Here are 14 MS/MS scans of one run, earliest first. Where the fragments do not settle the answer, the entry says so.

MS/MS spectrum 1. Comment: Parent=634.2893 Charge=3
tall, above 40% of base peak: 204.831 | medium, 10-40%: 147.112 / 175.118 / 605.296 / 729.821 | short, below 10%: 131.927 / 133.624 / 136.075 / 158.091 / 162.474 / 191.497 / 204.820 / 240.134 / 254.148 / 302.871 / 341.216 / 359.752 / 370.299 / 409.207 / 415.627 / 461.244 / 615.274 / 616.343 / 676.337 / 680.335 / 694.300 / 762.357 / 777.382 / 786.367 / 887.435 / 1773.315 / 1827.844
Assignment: AGNSLAASTAEETAGSAQSR with a sodium ion in place of a proton (+21.982 Da); the site is not settled, low, 40%
Precursor neutral mass: 1899.846 Da
Fragment matches:
  175.12 y1
  461.24 y4
  605.30 y6
  676.34 y7
  777.38 y8
  615.27 y12^2+
  694.30 y14^2+
  729.82 y15^2+
  786.37 y16^2+
  158.09 y1-NH3

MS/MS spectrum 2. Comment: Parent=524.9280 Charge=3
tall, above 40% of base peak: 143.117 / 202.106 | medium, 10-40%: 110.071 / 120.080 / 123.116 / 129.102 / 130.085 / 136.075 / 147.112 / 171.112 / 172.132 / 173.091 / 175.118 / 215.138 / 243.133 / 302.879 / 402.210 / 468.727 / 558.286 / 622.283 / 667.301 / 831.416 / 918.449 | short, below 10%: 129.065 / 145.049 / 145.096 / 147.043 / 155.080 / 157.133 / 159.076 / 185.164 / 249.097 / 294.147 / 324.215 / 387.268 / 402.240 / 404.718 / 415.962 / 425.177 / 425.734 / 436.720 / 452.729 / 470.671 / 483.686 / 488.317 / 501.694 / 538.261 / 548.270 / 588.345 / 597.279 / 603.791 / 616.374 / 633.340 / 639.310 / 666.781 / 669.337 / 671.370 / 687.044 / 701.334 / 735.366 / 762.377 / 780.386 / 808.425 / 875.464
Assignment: AVLESAEHLPGSSM(+15.99)K at M+1, high, 85%; else AVLESAEHLP(+15.99)GSSMK at M+1, very low, 5%
Mods: oxidation on M14
Chemical formula: C66H110N18O24S
Monoisotopic mass: 1570.7661 Da
Intensity explained: 36%
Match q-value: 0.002
Precursor neutral mass: 1571.762 Da (M+1 peak)
Fragment matches for the leading candidate:
  147.11 y1
  294.15 y2
  622.28 y6
  735.37 y7
  436.72 y8^2+
  701.33 y13^2+
  171.11 b2
  129.10 y1-H2O
  130.09 y1-NH3
  558.29 y6-CH4SO
  671.37 y7-CH4SO
  808.43 y8-CH4SO
  404.72 y8-CH4SO^2+
  669.34 y13-CH4SO^2+
  143.12 a2
  425.18 internal-SAEH
  110.07 imm(H)

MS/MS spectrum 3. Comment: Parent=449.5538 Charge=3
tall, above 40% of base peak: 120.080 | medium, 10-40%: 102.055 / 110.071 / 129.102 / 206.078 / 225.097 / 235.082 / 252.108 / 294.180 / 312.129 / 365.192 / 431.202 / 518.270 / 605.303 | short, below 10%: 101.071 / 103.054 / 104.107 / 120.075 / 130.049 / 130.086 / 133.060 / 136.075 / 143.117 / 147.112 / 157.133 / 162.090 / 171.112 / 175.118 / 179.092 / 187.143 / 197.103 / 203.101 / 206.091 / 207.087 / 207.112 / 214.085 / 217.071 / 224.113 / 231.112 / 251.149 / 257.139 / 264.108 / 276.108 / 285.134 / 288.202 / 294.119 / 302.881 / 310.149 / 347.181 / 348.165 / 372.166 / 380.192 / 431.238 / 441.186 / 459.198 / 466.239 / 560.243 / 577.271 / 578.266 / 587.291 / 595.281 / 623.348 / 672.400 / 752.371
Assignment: NHLTQ(+0.98)FSSHFK, very high, 98%
Mods: deamidation on Q5
Chemical formula: C61H87N17O18
Monoisotopic mass: 1345.6415 Da
Intensity explained: 74%
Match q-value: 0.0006
Precursor neutral mass: 1345.640 Da
Fragment matches:
  147.11 y1
  294.18 y2
  431.24 y3
  518.27 y4
  605.30 y5
  752.37 y6
  252.11 b2
  365.19 b3
  466.24 b4
  595.28 b5
  129.10 y1-H2O
  130.09 y1-NH3
  587.29 y5-H2O
  235.08 b2-NH3
  347.18 b3-H2O
  348.17 b3-NH3
  577.27 b5-H2O
  224.11 a2
  197.10 internal-SH-CO
  207.09 internal-SH-H2O
  225.10 internal-SH
  251.15 internal-HL
  257.14 internal-HF-CO
  285.13 internal-HF
  294.12 internal-SSH-H2O
  312.13 internal-SSH
  372.17 internal-SHF
  459.20 internal-FSSH
  110.07 imm(H)
  120.08 imm(F)

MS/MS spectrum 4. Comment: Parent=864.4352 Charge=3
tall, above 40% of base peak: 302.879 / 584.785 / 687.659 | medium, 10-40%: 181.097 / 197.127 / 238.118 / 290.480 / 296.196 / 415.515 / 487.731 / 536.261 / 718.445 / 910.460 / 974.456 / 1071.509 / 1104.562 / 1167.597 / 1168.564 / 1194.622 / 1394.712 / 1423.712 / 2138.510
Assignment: MPPAPSHPVGPVPSAPPPPEQM(+15.99)QTK at M+1, low, 55%
Precursor neutral mass: 2590.284 Da (M+1 peak)
Fragment matches:
  974.46 y8
  487.73 y8^2+
  1071.51 y9
  536.26 y9^2+
  1168.56 y10
  584.79 y10^2+
  1167.60 b12
  910.46 y8-CH4SO
  1104.56 y10-CH4SO

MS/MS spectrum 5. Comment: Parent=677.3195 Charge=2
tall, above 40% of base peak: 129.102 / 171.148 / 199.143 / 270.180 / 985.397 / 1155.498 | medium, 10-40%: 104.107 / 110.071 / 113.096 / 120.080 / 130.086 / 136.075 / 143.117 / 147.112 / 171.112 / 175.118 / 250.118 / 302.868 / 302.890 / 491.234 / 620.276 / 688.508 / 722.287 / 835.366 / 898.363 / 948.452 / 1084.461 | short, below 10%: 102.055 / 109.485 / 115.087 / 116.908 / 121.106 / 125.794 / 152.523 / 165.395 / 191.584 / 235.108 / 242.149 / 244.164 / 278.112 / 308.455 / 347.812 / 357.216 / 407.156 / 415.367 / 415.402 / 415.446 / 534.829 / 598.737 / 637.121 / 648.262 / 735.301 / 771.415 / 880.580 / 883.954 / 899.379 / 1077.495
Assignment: VVAVSYDEW(+15.99)NR, moderate, 75%
Precursor neutral mass: 1352.624 Da
Fragment matches:
  175.12 y1
  491.23 y3
  620.28 y4
  735.30 y5
  898.36 y6
  985.40 y7
  1084.46 y8
  1155.50 y9
  199.14 b2
  270.18 b3
  171.15 a2
  143.12 internal-VA-CO
  171.11 internal-VA
  102.06 imm(E)
  136.08 imm(Y)

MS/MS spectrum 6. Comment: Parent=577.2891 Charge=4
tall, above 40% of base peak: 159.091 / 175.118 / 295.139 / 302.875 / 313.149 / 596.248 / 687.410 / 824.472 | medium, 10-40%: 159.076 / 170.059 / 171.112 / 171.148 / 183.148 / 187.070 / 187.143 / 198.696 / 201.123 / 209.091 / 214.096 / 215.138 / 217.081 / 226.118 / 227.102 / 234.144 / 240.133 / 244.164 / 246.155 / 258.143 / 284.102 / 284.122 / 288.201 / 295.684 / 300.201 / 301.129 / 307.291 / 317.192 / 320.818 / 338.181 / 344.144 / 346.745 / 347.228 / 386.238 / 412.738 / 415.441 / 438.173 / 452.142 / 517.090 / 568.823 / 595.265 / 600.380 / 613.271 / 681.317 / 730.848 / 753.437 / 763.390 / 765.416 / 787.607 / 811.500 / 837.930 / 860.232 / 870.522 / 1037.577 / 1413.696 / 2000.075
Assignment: WNPGASPADTGDVNVHSGIIAAR at M+1, high, 90%
Mods: none
Chemical formula: C99H153N31O33
Monoisotopic mass: 2304.1247 Da
Intensity explained: 47%
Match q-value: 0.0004
Precursor neutral mass: 2305.127 Da (M+1 peak)
Fragment matches:
  175.12 y1
  246.16 y2
  317.19 y3
  600.38 y6
  687.41 y7
  824.47 y8
  412.74 y8^2+
  1037.58 y10
  568.82 y11^2+
  301.13 b2
  613.27 b6
  837.93 y17-H2O^2+
  284.10 b2-NH3
  438.17 b4-NH3
  595.27 b6-H2O
  596.25 b6-NH3
  226.12 internal-PGA
  240.13 internal-SGI-H2O
  258.14 internal-SGI
  284.12 internal-PAD
  313.15 internal-PGAS
  159.09 imm(W)

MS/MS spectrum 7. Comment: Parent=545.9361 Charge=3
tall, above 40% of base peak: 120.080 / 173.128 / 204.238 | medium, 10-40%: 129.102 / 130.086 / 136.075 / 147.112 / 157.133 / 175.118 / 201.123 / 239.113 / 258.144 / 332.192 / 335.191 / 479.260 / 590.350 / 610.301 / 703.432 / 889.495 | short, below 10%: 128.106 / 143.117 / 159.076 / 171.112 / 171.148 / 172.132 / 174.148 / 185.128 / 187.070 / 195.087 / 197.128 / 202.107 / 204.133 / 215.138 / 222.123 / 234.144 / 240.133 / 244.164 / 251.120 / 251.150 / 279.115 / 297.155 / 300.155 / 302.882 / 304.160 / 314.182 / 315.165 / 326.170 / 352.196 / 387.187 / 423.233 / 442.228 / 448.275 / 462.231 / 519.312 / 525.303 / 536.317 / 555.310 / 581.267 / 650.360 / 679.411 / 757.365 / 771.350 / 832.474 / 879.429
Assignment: AITHLNNN(+0.98)FMFGQK, low, 50%; else AITHLNN(+0.98)NFMFGQK, low, 40%
Precursor neutral mass: 1634.786 Da
Fragment matches for the leading candidate:
  147.11 y1
  332.19 y3
  479.26 y4
  240.13 y4^2+
  610.30 y5
  757.37 y6
  185.13 b2
  423.23 b4
  536.32 b5
  650.36 b6
  879.43 b8
  129.10 y1-H2O
  130.09 y1-NH3
  258.14 y2-NH3
  314.18 y3-H2O
  315.17 y3-NH3
  462.23 y4-NH3
  157.13 a2
  352.20 internal-ITH
  120.08 imm(F)

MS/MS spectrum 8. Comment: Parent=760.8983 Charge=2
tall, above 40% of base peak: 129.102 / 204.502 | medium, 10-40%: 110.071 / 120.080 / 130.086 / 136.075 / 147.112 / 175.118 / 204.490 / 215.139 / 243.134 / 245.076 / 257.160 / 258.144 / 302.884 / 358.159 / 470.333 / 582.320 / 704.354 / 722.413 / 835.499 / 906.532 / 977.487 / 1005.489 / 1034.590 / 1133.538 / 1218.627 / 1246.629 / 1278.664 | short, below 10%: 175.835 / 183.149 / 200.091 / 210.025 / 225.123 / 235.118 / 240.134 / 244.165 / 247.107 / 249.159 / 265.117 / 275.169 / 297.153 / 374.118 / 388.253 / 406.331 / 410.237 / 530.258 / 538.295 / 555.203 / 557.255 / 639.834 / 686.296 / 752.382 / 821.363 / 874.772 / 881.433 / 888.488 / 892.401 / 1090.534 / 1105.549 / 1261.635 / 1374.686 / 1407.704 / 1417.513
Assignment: no reliable match
Precursor neutral mass: 1519.782 Da

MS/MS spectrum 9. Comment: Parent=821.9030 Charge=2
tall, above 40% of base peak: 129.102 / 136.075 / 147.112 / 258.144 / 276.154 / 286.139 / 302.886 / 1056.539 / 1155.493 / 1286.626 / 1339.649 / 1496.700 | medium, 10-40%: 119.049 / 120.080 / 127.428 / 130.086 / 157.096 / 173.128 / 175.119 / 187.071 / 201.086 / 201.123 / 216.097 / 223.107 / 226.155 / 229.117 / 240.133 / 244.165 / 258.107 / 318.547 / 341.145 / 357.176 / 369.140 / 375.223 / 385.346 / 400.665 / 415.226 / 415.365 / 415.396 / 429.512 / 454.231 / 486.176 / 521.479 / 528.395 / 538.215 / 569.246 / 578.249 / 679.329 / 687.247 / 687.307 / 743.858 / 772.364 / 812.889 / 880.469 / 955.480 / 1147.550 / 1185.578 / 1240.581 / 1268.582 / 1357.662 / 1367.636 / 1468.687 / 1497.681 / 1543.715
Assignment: no peptide assigned
Precursor neutral mass: 1641.791 Da

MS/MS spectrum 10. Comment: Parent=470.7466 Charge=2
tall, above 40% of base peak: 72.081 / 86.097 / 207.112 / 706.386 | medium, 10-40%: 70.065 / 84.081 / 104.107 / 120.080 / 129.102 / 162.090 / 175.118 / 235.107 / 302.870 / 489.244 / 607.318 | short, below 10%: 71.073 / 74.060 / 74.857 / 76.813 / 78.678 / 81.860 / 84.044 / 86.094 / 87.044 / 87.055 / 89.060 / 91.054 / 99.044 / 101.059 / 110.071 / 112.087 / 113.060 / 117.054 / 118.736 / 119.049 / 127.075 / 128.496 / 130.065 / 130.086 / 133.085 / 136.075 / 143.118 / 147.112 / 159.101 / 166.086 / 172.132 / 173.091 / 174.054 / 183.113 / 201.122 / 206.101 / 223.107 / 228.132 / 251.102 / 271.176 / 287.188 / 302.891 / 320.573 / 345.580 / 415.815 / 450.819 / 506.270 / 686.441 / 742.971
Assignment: SFVTW(+31.99)LR, high, 90%
Mods: dioxidation on W5
Chemical formula: C44H65N11O12
Monoisotopic mass: 939.4814 Da
Intensity explained: 57%
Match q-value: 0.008
Precursor neutral mass: 939.479 Da
Fragment matches:
  175.12 y1
  506.27 y3
  607.32 y4
  706.39 y5
  235.11 b2
  271.18 y2-NH3
  489.24 y3-NH3
  207.11 a2
  183.11 internal-VT-H2O
  201.12 internal-VT
  72.08 imm(V)
  74.06 imm(T)
  86.10 imm(L/I)
  112.09 imm(R-NH3)
  120.08 imm(F)

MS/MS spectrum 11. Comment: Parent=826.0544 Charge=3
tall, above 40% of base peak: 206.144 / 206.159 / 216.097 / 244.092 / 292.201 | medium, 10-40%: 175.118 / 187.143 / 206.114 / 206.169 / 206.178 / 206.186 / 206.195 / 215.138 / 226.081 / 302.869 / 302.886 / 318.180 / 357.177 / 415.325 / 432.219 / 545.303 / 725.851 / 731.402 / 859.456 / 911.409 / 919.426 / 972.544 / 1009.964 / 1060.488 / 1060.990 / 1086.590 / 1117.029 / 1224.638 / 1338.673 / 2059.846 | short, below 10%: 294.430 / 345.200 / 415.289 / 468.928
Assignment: NELTYQ(+0.98)MEQDHNLQSVLQER, low, 55%; else NELTYQMEQ(+0.98)DHNLQSVLQER, very low, 35%
Precursor neutral mass: 2475.141 Da
Fragment matches for the leading candidate:
  175.12 y1
  432.22 y3
  545.30 y4
  731.40 y6
  859.46 y7
  972.54 y8
  1086.59 y9
  1338.67 y11
  1009.96 y16^2+
  1060.49 y17^2+
  1117.03 y18^2+
  244.09 b2
  357.18 b3
  919.43 y15-H2O^2+
  226.08 b2-H2O
  216.10 a2
  187.14 internal-LT-CO
  215.14 internal-LT
  1060.99 y17^2+ M+1

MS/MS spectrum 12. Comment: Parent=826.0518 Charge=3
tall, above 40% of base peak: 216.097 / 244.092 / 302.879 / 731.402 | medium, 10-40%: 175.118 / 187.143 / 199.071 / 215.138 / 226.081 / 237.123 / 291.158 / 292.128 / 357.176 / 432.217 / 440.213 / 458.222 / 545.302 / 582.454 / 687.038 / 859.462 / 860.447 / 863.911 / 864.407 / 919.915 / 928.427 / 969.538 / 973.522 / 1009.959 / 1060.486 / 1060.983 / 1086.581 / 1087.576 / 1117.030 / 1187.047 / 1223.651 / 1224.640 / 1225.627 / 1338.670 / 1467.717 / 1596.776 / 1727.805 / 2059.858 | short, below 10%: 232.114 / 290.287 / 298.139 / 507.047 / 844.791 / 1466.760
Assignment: NELTYQMEQDHNLQ(+0.98)SVLQER, low, 55%; else NELTYQMEQ(+0.98)DHNLQSVLQER, very low, 35%
Precursor neutral mass: 2475.134 Da
Fragment matches for the leading candidate:
  175.12 y1
  432.22 y3
  545.30 y4
  731.40 y6
  860.45 y7
  973.52 y8
  1087.58 y9
  1224.64 y10
  1467.72 y12
  1596.78 y13
  1727.81 y14
  864.41 y14^2+
  928.43 y15^2+
  1009.96 y16^2+
  1060.49 y17^2+
  1117.03 y18^2+
  244.09 b2
  357.18 b3
  458.22 b4
  919.92 y15-NH3^2+
  226.08 b2-H2O
  440.21 b4-H2O
  216.10 a2
  187.14 internal-LT-CO
  215.14 internal-LT
  292.13 internal-YQ
  1060.98 y17^2+ M+1

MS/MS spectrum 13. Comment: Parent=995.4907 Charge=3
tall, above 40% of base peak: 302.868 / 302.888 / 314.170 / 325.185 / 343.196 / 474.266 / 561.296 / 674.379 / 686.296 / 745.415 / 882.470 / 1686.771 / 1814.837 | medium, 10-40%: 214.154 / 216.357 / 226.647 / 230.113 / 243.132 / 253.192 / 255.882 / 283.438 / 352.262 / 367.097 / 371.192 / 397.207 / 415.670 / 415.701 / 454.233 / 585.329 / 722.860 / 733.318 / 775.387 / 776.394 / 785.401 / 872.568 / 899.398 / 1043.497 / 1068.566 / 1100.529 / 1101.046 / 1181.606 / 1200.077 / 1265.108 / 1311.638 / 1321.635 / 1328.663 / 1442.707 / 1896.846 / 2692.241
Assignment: LTQLEAELTAVQDENFNANHALSGLER at M+1, moderate, 70%
Precursor neutral mass: 2983.450 Da (M+1 peak)
Fragment matches:
  474.27 y4
  561.30 y5
  674.38 y6
  745.42 y7
  882.47 y8
  1181.61 y11
  1328.66 y12
  1442.71 y13
  1686.77 y15
  1814.84 y16
  1043.50 y19^2+
  1200.08 y22^2+
  343.20 b3
  785.40 b7
  1311.64 y12-NH3
  325.19 b3-H2O
  230.11 internal-TQ
  243.13 internal-LE
  314.17 internal-LEA
  371.19 internal-QLE

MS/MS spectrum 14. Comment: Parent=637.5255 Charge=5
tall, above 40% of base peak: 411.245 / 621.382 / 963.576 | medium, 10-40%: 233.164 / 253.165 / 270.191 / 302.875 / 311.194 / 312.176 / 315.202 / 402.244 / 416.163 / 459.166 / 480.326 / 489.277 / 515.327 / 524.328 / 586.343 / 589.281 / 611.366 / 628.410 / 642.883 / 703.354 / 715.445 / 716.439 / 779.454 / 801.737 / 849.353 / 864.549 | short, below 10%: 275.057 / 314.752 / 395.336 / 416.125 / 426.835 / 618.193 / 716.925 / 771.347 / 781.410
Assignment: LRPLMPAIAHALFM(+15.99)DITHDNEC(+57.02)PIVHR, high, 90%
Mods: oxidation on M14 and carbamidomethylation on C22
Chemical formula: C140H223N41O38S3
Monoisotopic mass: 3182.5940 Da
Intensity explained: 59%
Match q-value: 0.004
Precursor neutral mass: 3182.591 Da
Fragment matches:
  312.18 y2
  411.25 y3
  524.33 y4
  621.38 y5
  311.19 y5^2+
  781.41 y6
  270.19 b2
  480.33 b4
  611.37 b5
  779.45 b7
  963.58 b9
  586.34 b11^2+
  642.88 b12^2+
  801.74 b21^3+
  253.17 b2-NH3

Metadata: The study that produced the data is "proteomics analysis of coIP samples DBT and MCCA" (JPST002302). The sample was taken from Mus musculus. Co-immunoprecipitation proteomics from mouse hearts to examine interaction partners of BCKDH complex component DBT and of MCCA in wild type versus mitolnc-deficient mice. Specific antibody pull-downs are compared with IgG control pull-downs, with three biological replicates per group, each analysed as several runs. Experimental condition: treatment: anti-DBT antibody pull-down. Protease for the digest: trypsin. The fragmentation method was HCD, and the measurements were made on Q Exactive.